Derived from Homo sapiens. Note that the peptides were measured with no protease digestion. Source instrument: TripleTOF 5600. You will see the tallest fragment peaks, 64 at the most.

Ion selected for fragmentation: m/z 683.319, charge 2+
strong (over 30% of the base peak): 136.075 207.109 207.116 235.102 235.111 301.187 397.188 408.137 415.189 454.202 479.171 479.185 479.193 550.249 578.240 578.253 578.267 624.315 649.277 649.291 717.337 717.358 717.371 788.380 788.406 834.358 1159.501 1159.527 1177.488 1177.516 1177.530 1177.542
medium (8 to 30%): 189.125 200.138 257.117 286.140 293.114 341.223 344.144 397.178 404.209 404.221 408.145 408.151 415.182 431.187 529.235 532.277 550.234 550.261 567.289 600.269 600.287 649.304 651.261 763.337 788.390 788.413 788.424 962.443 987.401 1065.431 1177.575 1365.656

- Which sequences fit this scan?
  AYEDVAGGAQTGGLG
ID confidence: almost certain, 99%

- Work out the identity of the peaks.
  y2 +LG: 189.13
y5 +TGG: 404.21
y6 +Q: 532.28
y9 +GGA: 717.36
y10 +A: 788.39
b2 +AY: 235.11
b4 +ED: 479.17
b5 +V: 578.24
b6 +A: 649.28
b8 +GG: 763.34
b9 +A: 834.36
b13: 1177.52
b13-H2O: 1159.50
a2: 207.12
a5: 550.25
internal DVA: 286.14
internal EDV: 344.14
internal EDVA: 415.18
imm. Y: 136.08

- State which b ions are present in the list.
  b2, b4, b5, b6, b8, b9 and b13.

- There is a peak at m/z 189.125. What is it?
  The ion y2 accounts for m/z 189.125: the last 2 residues (LG), charge 1+.